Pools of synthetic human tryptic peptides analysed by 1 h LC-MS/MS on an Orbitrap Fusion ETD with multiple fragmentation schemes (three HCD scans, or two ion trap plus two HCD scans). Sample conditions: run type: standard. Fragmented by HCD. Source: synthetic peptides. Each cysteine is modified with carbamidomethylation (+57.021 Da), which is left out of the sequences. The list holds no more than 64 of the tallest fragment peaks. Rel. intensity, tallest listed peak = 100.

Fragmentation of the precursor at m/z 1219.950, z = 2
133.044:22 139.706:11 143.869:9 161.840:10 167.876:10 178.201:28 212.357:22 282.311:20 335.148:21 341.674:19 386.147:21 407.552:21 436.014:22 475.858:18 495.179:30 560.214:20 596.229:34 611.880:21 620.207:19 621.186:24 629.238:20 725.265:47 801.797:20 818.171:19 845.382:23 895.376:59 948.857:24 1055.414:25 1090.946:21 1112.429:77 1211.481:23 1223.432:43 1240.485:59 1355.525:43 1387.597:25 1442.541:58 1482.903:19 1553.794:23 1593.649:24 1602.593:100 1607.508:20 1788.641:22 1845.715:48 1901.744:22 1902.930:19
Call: VSSCCGSVCSDQGCGLETCCR
Reliability: 0.99
PTMs: only the fixed ones | Molecular formula: C88H147N31O38S6 | Explained intensity: 50% | Backbone bonds with an ion: 12 of 20 | Measured neutral mass: 2437.885 Da
Annotated peaks:
133.044 imm C(cam)
335.148 y2
495.179 y3
596.229 y4
725.265 y5
801.797 y13^2
895.376 y7
1055.414 y8
1112.429 y9
1240.485 y10
1355.525 y11
1442.541 y12
1602.593 y13
1845.715 y16